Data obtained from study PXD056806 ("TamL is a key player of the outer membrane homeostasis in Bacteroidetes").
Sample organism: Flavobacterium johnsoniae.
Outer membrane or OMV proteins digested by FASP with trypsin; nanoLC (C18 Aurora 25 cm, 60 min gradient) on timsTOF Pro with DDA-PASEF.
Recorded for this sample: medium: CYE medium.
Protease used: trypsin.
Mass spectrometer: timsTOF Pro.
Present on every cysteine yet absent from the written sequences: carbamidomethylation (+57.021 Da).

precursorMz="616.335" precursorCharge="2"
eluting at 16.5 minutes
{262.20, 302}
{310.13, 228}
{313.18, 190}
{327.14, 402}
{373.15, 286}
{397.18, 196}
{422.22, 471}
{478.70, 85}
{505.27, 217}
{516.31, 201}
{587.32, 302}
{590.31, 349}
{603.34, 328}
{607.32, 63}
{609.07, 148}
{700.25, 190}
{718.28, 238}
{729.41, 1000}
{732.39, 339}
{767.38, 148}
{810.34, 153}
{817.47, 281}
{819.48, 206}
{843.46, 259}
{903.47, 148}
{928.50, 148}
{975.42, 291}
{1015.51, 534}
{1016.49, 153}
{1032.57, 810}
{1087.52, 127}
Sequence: AQSQLTSQQIK
Confidence: 0.90
Mods: none | Monoisotopic mass: 1230.6568 Da | Explained intensity: 23% | Bond coverage: 4 of 10 | Protein match: Heavy metal efflux pump, CzcA family (Fjoh_3933, A5FCY3)
Peak identities:
{262.20, 302} = ?
{310.13, 228} = ?
{313.18, 190} = ?
{327.14, 402} = ?
{373.15, 286} = ?
{397.18, 196} = b4-H2O
{422.22, 471} = ?
{478.70, 85} = ?
{505.27, 217} = ?
{516.31, 201} = y4
{587.32, 302} = ?
{590.31, 349} = ?
{603.34, 328} = y5
{607.32, 63} = precursor-H2O(2+)
{609.07, 148} = ?
{700.25, 190} = ?
{718.28, 238} = ?
{729.41, 1000} = ?
{732.39, 339} = ?
{767.38, 148} = ?
{810.34, 153} = ?
{817.47, 281} = y7
{819.48, 206} = ?
{843.46, 259} = ?
{903.47, 148} = ?
{928.50, 148} = y8-NH3
{975.42, 291} = ?
{1015.51, 534} = ?
{1016.49, 153} = ?
{1032.57, 810} = y9
{1087.52, 127} = ?